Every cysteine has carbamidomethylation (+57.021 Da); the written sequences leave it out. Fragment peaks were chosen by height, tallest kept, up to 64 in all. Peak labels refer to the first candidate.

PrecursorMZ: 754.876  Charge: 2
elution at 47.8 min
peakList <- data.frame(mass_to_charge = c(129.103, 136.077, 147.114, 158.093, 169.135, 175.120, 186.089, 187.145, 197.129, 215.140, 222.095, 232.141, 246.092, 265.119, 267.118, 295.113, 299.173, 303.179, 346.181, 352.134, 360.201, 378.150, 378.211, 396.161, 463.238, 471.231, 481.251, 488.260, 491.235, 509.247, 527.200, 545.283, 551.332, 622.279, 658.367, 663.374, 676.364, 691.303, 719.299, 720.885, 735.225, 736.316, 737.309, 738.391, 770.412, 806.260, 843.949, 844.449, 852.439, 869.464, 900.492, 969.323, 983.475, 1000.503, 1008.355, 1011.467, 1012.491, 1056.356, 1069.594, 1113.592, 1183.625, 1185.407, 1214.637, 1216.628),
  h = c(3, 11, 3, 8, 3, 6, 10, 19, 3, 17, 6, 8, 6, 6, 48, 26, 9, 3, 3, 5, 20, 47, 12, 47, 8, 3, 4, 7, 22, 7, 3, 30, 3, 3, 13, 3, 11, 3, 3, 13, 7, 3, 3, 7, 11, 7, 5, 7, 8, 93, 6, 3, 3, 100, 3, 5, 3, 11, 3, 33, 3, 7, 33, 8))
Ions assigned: 175.120 = y1 +R; 232.141 = y2 +G; 303.179 = y3 +A; 360.201 = y4 +G; 488.260 = y5 +Q; 545.283 = y6 +G; 658.367 = y7 +I; 378.211 = y8 2+ +P; 869.464 = y9 +N; 1000.503 = y10 +M; 1113.592 = y11 +I; 1214.637 = y12 +T; 295.113 = b2 +MY; 396.161 = b3 +T; 509.247 = b4 +I; 158.093 = y1-NH3; 471.231 = y5-NH3; 738.391 = y8-NH3; 852.439 = y9-NH3; 983.475 = y10-NH3; 378.150 = b3-H2O; 491.235 = b4-H2O; 622.279 = b5-H2O; 736.316 = b6-H2O; 737.309 = b6-NH3; 267.118 = a2; 481.251 = a4; 186.089 = GQ internal; 187.145 = TI-CO internal; 197.129 = TI-H2O internal; 215.140 = TI internal; 246.092 = MN internal; 265.119 = YT internal; 299.173 = IGQ internal; 346.181 = TIM internal; 136.077 = imm. Y
Best hit: MYTIMNPIGQGAGR
Reliability: 99%
Alternative assignments: none
Molecular formula: C64H105N19O19S2 | Bonds covered: 12 of 13 | From protein: Single-stranded DNA-binding protein 4 (SSBP4, Q9BWG4) | Position in protein: 289-302 | Species: Homo sapiens | Order taken from the database: M1-Y2

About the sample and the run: The sample originates from Homo sapiens. Fragmentation | HCD.